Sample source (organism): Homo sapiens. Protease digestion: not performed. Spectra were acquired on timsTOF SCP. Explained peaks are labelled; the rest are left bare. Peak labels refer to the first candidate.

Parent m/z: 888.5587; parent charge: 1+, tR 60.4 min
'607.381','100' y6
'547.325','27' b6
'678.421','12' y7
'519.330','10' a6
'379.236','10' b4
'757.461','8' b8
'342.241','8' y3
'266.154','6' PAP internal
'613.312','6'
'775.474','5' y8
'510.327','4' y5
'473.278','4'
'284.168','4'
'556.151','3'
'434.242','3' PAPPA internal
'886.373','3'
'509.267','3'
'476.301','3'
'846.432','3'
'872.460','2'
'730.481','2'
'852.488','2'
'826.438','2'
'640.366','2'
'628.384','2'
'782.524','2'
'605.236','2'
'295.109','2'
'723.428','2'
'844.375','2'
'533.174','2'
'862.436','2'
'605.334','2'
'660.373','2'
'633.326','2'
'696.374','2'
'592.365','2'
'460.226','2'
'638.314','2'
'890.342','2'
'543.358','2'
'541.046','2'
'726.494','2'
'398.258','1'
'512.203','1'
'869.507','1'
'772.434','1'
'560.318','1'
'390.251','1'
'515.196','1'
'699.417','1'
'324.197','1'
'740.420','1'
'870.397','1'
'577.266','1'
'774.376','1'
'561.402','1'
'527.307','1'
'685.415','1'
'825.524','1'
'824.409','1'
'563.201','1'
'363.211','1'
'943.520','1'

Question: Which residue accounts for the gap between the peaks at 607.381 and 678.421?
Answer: The residue mass of alanine (A) is 71.037, which matches the gap of 71.040.

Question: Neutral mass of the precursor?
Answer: 887.551 Da, which is the difference m/z − 1.00728 multiplied by 1.

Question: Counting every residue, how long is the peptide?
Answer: 9 residues in total.

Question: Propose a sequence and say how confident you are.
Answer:
#1 LPAPPAPLL	high, 99%

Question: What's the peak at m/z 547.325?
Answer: m/z 547.325 is identified as b6, representing the first 6 residues (LPAPPA), charge 1+.

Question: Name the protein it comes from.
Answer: Chordin (CHRD, Q9H2X0), residues 4 to 12.

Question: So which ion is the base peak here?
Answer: For m/z 607.381, the assignment is y6: the last 6 residues (PPAPLL), charge 1+.

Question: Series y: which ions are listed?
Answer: y3, y5, y6, y7 and y8.